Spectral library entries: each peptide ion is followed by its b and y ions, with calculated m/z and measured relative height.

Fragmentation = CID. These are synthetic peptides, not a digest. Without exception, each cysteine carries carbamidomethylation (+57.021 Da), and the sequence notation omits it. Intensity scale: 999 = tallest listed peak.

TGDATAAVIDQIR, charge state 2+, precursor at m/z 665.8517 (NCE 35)
274.103 87 b3
288.203 77 y2
345.140 86 b4
372.224 3 y6++
416.262 187 y3
443.261 5 y8++
446.188 103 b5
493.785 4 y9++
517.225 175 b6
529.304 18 y10++
531.289 652 y4
586.817 15 y11++
588.262 213 b7
615.328 5 y12++
644.373 999 y5
687.331 376 b8
743.441 825 y6
800.415 286 b9
814.478 969 y7
885.515 614 y8
915.442 104 b10
986.563 296 y9
1043.500 85 b11
1057.600 70 y10
1156.584 193 b12
1172.627 13 y11
1229.648 1 y12

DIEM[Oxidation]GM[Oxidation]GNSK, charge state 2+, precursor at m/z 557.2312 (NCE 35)
229.118 295 b2
234.145 132 y2
305.137 5 y6++
348.188 47 y3
358.161 197 b3
378.654 31 y7++
405.209 245 y4
443.176 999 y8++
499.718 90 y9++
505.196 382 b4
552.245 64 y5
562.218 5 b5
609.266 517 y6
709.253 146 b6
756.302 512 y7
766.275 30 b7
880.318 144 b8
885.344 676 y8
967.350 121 b9
998.428 2 y9

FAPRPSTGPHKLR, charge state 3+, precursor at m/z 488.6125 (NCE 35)
175.119 23 y1
219.113 66 b2
277.182 35 y4++
285.163 1 b5++
288.203 35 y2
325.708 71 y5++
328.679 1 b6++
354.219 45 y6++
379.203 4 b7++
404.743 24 y7++
407.714 8 b8++
416.298 646 y3
448.259 12 y8++
456.240 23 b9++
472.267 19 b4
496.785 21 y9++
524.770 36 b10++
553.357 66 y4
569.319 2 b5
574.836 17 y10++
588.817 36 b11++
623.362 999 y11++
645.359 31 b12++
650.410 47 y5
656.352 8 b6
658.881 110 y12++
707.431 19 y6
757.399 25 b7
808.479 3 y7
814.421 65 b8
895.511 1 y8
911.473 1 b9
992.564 31 y9
1048.532 2 b10

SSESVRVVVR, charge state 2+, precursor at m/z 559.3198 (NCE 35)
175.071 364 b2
175.119 364 y1
274.187 107 y2
304.114 24 b3
314.716 31 y5++
323.661 11 b6++
364.250 64 y6++
373.196 256 b7++
373.256 256 y3
391.146 49 b4
407.767 999 y7++
422.730 28 b8++
472.264 469 b9++
472.288 469 y8++
472.324 469 y4
490.214 24 b5
515.804 45 y9++
628.425 31 y5
646.315 136 b6
727.494 27 y6
745.384 119 b7
814.526 15 y7
844.452 367 b8
943.521 919 b9
943.568 919 y8
1030.600 1 y9

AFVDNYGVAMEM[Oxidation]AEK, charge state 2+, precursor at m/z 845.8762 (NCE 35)
276.155 23 y2
318.181 33 b3
347.193 52 y3
413.178 6 y7++
433.208 55 b4
491.223 7 y9++
494.228 87 y4
547.251 54 b5
572.754 14 y10++
623.271 238 y5
687.289 20 y12++
710.314 176 b6
736.823 154 y13++
754.311 350 y6
767.336 44 b7
810.358 35 y14++
825.348 999 y7
866.404 116 b8
924.417 185 y8
937.441 94 b9
981.438 957 y9
1068.482 87 b10
1144.501 263 y10
1197.525 49 b11
1258.544 134 y11
1344.560 43 b12
1373.571 193 y12
1415.597 36 b13
1472.640 48 y13
1544.640 93 b14

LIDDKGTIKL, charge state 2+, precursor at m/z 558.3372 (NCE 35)
227.175 293 b2
260.197 175 y2
266.179 3 y5++
330.226 31 y6++
342.202 131 b3
372.200 9 b7++
373.281 37 y3
387.740 39 y7++
445.253 752 y8++
457.229 162 b4
474.329 17 y4
492.790 262 b9++
501.795 787 y9++
531.350 162 y5
585.324 40 b5
642.346 17 b6
659.445 260 y6
743.393 68 b7
774.472 168 y7
856.477 545 b8
889.499 999 y8
984.572 36 b9
1002.583 31 y9

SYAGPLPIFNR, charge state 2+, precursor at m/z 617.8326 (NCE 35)
175.119 2 y1
251.103 167 b2
289.162 28 y2
322.140 159 b3
323.687 12 y5++
379.161 135 b4
380.229 16 y6++
428.756 130 y7++
436.230 155 y3
457.266 187 y8++
476.214 8 b5
492.785 999 y9++
549.314 27 y4
574.317 20 y10++
589.298 219 b6
646.367 773 y5
686.351 13 b7
759.451 29 y6
799.435 95 b8
856.504 586 y7
913.525 579 y8
946.503 36 b9
984.562 286 y9
1060.546 23 b10
1147.626 1 y10